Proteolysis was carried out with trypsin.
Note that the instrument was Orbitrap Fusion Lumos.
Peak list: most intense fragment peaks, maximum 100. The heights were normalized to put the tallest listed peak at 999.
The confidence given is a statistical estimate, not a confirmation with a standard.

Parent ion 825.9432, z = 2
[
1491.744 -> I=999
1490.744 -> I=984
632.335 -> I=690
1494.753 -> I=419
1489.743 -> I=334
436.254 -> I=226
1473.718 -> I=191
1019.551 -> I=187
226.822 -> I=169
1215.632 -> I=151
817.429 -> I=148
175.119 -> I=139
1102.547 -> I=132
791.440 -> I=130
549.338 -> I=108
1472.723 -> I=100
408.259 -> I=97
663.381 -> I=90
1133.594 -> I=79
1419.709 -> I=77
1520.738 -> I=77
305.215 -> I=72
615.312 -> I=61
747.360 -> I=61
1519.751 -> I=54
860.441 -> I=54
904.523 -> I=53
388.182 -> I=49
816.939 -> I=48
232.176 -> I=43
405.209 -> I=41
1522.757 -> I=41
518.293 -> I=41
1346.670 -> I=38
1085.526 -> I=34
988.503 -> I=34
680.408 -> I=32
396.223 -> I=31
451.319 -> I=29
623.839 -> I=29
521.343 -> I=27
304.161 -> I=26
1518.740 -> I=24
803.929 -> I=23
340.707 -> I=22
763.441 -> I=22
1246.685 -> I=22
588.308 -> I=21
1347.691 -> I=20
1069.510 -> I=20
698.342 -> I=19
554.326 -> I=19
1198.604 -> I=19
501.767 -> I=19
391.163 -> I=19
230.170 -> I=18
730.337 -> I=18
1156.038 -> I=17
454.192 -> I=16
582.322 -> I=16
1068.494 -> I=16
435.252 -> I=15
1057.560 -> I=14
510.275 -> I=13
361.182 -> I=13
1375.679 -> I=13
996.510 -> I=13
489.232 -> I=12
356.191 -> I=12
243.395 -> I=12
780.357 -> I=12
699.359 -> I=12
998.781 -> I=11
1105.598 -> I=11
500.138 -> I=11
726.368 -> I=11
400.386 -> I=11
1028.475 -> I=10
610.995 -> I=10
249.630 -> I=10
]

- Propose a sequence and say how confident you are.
  [+304.2071]-MLNQLDNLTER - confident

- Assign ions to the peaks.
  y1 175.119
y2 304.161
y3 405.209
y4 518.293
y5 632.335
y6 747.360
y7 860.441
y8 988.503
y9 1102.547
y10 1215.632
b1 436.254
b2 549.338
b3 663.381
b4 791.440
b5 904.523
b6 1019.551
b7 1133.594
b8 1246.685
y3-NH3 388.182
y5-NH3 615.312
y6-NH3 730.337
y9-NH3 1085.526
y10-NH3 1198.604
a1 408.259
a2 521.343
a4 763.441
a7 1105.598
precursor-H2O++ 816.939
precursor-NH3++ 817.429
int. LNQ 356.191
tag ion 305.215